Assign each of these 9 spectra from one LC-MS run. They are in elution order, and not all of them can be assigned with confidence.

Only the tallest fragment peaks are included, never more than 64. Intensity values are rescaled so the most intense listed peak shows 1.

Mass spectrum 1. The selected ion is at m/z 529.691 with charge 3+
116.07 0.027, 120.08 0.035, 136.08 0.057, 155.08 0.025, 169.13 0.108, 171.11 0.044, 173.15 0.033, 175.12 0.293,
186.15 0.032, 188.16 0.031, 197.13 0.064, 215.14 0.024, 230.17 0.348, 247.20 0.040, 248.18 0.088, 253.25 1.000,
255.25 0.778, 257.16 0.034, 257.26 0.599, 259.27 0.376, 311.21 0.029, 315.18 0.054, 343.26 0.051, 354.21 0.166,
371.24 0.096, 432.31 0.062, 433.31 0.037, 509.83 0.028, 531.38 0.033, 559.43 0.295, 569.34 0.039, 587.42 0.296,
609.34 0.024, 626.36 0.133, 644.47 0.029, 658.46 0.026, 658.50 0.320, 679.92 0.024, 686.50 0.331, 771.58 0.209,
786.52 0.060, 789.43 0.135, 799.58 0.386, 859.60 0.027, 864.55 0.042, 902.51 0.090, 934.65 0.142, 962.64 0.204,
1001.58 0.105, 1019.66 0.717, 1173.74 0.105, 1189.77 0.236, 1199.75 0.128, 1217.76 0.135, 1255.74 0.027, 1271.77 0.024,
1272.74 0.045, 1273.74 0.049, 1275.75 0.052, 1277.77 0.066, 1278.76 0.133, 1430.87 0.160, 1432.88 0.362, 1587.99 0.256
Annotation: {"587.42": "b1 +(+229.16)-K(+229.16)", "658.46": "b2 +A", "786.52": "b3 +Q", "559.43": "a1", "230.17": "tag ion"}
Potential peptides:
#1 (+229.16)-K(+229.16)AQLALQK(+229.16)	0.35
Precursor neutral mass: 1586.051 Da

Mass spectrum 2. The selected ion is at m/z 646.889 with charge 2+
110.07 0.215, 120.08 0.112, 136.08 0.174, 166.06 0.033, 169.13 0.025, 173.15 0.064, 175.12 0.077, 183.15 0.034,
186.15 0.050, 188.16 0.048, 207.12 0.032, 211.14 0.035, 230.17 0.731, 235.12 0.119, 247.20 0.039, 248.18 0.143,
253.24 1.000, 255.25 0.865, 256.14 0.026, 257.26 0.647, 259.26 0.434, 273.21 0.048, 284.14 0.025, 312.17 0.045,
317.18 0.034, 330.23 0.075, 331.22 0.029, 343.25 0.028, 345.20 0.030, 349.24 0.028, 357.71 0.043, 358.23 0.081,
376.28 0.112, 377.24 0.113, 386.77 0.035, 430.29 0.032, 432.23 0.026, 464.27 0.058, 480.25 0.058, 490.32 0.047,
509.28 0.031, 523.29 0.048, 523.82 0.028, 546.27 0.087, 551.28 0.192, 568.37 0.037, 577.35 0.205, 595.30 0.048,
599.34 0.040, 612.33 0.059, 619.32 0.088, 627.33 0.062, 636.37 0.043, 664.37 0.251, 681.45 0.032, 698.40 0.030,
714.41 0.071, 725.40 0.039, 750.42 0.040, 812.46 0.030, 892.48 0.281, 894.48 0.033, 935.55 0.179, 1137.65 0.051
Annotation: {"175.12": "y1 +R", "612.33": "y5", "935.55": "y8 +PII", "358.23": "b1 +(+229.16)-Q", "568.37": "b3 +PI", "681.45": "b4 +I", "312.17": "y3-NH3", "595.30": "y5-NH3", "330.23": "a1", "230.17": "tag ion"}
Potential peptides:
#1 (+229.16)-QPIIPWGPR	0.40
Precursor neutral mass: 1291.763 Da

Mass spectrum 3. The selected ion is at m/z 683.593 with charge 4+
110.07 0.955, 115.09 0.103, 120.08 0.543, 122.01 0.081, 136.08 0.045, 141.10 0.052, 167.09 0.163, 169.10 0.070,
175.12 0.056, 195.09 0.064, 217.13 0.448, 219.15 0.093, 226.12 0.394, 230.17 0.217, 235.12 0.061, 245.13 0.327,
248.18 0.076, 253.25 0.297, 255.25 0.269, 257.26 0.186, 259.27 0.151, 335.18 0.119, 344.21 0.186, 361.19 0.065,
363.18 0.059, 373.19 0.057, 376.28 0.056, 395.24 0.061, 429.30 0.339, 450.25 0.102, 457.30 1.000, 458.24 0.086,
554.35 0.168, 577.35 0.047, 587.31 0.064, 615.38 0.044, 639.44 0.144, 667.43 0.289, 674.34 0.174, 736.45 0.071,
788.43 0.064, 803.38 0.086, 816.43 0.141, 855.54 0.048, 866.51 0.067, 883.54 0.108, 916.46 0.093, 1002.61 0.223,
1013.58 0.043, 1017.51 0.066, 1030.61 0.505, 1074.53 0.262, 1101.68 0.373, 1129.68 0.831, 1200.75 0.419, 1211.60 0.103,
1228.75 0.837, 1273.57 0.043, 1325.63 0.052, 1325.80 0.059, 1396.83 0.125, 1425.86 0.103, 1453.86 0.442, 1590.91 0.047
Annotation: {"175.12": "y1 +R", "450.25": "y4 +GFA", "587.31": "y5 +H", "674.34": "y6 +S", "803.38": "y7 +E", "916.46": "y8 +L", "1017.51": "y9 +T", "1074.53": "y10 +G", "1211.60": "y11 +H", "1325.63": "y12 +N", "344.21": "b2 +[+229.1629]-GG", "457.30": "b3 +I", "554.35": "b4 +P", "667.43": "b5 +I", "816.43": "b6 +C[+45.9877]", "429.30": "a3", "639.44": "a5", "788.43": "a6", "373.19": "int FPQ", "110.07": "immonium H", "120.08": "immonium F", "230.17": "tag ion"}
Potential peptides:
#1 [+229.1629]-GGIPIC[+45.9877]FPQFANHGTLESHGFAR	0.90
Organism: Pisum sativum
Precursor neutral mass: 2730.343 Da

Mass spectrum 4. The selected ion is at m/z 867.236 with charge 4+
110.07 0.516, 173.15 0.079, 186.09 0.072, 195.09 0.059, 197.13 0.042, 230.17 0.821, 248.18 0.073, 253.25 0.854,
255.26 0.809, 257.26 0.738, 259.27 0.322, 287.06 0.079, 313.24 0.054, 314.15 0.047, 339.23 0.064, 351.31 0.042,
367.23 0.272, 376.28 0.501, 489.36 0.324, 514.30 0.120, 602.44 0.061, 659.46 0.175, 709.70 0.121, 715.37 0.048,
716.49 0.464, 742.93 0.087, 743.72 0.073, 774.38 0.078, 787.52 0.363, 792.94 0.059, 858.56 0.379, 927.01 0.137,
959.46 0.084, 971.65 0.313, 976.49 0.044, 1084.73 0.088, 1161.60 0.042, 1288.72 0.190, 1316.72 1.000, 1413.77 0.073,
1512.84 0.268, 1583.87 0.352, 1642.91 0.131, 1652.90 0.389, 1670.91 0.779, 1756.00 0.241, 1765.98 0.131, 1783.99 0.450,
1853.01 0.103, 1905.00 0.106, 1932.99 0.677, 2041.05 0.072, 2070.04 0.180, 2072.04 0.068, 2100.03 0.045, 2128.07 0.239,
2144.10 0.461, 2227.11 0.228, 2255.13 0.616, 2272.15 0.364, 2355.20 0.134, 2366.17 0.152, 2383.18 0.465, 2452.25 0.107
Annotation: -
Potential peptides: no peptide assigned
Precursor neutral mass: 3464.915 Da

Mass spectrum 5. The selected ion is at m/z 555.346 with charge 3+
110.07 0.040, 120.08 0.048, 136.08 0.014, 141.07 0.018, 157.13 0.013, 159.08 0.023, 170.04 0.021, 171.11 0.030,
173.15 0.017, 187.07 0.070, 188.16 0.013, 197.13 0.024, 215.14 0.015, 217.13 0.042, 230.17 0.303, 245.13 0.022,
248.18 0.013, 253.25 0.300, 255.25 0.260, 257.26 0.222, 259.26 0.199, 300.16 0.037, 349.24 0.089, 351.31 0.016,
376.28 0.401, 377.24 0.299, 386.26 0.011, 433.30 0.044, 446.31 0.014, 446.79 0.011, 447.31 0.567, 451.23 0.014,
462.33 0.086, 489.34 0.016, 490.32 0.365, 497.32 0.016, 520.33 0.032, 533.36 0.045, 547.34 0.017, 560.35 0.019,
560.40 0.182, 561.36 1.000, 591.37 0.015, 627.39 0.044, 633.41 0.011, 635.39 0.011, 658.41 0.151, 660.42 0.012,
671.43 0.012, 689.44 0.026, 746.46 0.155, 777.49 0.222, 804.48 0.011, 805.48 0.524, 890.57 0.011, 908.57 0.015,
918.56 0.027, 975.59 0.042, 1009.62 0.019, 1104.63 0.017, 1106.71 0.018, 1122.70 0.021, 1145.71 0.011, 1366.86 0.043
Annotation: {"376.28": "y1 +K(+229.16)", "447.31": "y2 +A", "560.40": "y3 +L", "689.44": "y4 +E", "746.46": "y5 +G", "377.24": "b1 +(+229.16)-F", "490.32": "b2 +I", "561.36": "b3 +A", "658.41": "b4 +P", "805.48": "b5 +F", "918.56": "b6 +L", "975.59": "b7 +G", "1104.63": "b8 +E", "671.43": "y4-H2O", "635.39": "y10-H2O(2+)", "349.24": "a1", "462.33": "a2", "533.36": "a3", "777.49": "a5", "890.57": "a6", "159.08": "int GE-CO", "171.11": "int LG", "187.07": "int GE", "217.13": "int PF-CO", "245.13": "int PF", "300.16": "int LGE", "120.08": "immonium F", "230.17": "tag ion"}
Potential peptides:
#1 (+229.16)-FIAPFLGELAK(+229.16)	0.99
Calculated mass: 1663.0115 Da
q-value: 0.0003
Organism: Pisum sativum
Precursor neutral mass: 1663.016 Da

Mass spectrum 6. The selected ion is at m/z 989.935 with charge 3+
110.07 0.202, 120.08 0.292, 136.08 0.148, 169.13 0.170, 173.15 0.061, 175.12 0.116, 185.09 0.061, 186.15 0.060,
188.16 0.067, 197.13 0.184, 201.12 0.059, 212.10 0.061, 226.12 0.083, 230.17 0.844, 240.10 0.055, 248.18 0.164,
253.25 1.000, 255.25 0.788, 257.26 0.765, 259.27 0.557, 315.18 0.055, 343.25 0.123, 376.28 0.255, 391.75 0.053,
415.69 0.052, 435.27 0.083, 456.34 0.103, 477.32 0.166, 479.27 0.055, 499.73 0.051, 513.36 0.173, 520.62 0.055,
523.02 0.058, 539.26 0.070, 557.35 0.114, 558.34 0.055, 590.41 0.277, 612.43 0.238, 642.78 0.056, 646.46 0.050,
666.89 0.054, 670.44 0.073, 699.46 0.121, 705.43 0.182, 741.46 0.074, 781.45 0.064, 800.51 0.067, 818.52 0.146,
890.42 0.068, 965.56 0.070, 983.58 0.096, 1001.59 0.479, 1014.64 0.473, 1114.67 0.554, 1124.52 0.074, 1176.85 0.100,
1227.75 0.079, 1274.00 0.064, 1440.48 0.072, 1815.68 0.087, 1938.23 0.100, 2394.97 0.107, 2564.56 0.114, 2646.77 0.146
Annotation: {"376.28": "y1 +K(+229.16)", "477.32": "y2 +T", "590.41": "y3 +L", "705.43": "y4 +D", "818.52": "y5 +I", "1014.64": "y7 +PV", "343.25": "b1 +(+229.16)-L", "456.34": "b2 +L", "513.36": "b3 +G", "612.43": "b4 +V", "699.46": "b5 +S", "800.51": "b6 +T", "1001.59": "b8 +SN", "1114.67": "b9 +L", "1227.75": "b10 +L", "983.58": "b8-H2O", "230.17": "tag ion"}
Potential peptides:
#1 (+229.16)-LLGVSTSNLLIANSGNGLPVIDLTK(+229.16)	0.90
Calculated mass: 2966.7422 Da
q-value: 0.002
Organism: Pisum sativum
Precursor neutral mass: 2966.783 Da

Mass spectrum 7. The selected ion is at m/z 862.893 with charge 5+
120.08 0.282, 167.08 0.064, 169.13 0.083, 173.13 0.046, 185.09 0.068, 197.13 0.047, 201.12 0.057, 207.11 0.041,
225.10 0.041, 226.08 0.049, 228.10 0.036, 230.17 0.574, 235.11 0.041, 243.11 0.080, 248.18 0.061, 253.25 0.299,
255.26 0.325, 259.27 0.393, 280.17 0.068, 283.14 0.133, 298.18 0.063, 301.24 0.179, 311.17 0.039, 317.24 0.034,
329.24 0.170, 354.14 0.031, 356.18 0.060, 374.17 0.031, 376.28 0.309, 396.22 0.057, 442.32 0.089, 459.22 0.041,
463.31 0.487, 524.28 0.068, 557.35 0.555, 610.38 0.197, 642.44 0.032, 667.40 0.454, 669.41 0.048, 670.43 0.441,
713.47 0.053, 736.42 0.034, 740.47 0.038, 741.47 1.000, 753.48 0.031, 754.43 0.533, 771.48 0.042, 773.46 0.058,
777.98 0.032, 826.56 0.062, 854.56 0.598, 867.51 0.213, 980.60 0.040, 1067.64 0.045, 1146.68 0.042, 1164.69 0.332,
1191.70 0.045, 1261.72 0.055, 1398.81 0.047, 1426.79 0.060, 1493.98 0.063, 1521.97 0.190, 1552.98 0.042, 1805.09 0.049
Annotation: -
Potential peptides: unknown
Precursor neutral mass: 4309.429 Da
Some peaks fit a peptide that may have been co-isolated: (+229.16)-VLDLTIPVNK(+229.16)PGQLQSFLLSGTQNQPSLLSGFSK(+229.16) [z=5] - y1 376.28, b2 442.32, y2 463.31, b3 557.35, y3 610.38, y4 667.40, b4 670.43, y5 754.43, b5 771.48, y6 867.51, y7 980.60, y9 1164.69

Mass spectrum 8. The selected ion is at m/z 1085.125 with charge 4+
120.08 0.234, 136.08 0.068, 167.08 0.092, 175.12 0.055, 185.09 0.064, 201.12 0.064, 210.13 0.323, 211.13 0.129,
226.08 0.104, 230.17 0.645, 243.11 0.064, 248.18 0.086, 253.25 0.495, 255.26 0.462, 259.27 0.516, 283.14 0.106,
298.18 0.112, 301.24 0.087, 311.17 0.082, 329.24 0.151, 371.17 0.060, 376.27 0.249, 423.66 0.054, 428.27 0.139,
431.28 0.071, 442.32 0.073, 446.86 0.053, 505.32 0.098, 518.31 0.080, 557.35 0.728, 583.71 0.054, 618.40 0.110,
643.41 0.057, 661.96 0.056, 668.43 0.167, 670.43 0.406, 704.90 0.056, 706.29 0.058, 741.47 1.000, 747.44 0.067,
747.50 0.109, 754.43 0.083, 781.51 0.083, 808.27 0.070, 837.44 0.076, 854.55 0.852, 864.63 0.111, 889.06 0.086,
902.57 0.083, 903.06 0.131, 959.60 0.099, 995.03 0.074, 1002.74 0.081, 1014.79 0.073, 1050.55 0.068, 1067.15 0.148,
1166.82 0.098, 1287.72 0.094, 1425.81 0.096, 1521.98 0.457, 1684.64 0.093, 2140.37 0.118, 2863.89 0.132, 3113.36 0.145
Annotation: -
Potential peptides: no reliable match
Precursor neutral mass: 4336.471 Da

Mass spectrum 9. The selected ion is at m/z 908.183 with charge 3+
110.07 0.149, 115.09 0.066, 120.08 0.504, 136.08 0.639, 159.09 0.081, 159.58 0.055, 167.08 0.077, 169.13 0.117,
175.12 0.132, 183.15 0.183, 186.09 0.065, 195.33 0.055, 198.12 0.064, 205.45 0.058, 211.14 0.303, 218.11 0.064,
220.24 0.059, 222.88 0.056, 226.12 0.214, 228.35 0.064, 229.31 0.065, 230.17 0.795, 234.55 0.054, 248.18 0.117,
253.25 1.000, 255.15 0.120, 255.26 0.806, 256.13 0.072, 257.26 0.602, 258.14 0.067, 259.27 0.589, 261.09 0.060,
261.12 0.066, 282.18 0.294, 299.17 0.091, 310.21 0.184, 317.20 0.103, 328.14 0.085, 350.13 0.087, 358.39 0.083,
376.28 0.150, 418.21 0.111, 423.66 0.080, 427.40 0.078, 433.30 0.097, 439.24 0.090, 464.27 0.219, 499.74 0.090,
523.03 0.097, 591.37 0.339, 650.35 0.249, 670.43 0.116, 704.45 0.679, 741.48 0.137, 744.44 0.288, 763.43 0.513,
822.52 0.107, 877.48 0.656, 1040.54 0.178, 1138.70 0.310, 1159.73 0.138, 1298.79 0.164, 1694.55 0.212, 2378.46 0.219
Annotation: {"175.12": "y1 +R", "744.44": "y6", "1138.70": "y10", "317.20": "b1 +(+229.16)-S", "464.27": "b2 +F", "650.35": "b3 +W", "763.43": "b4 +I", "877.48": "b5 +N", "1040.54": "b6 +Y", "255.15": "y2-NH3", "418.21": "y3-NH3", "256.13": "int SAP", "282.18": "int APL", "310.21": "int PLV", "120.08": "immonium F", "136.08": "immonium Y", "159.09": "immonium W", "230.17": "tag ion"}
Potential peptides:
#1 (+229.16)-SFWINYVSSLSAPLAIPLVYPR	0.90
Calculated mass: 2721.5097 Da
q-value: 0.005
Organism: Pisum sativum
Precursor neutral mass: 2721.527 Da

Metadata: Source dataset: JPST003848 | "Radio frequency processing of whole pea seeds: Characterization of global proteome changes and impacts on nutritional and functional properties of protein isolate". Origin (species): Lathyrus oleraceus subsp. oleraceus. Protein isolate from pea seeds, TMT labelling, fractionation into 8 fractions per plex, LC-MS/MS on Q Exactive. Conditions of this sample: material: seed protein isolate. Protease for the digest: trypsin. Measurements were performed with Q Exactive as the instrument.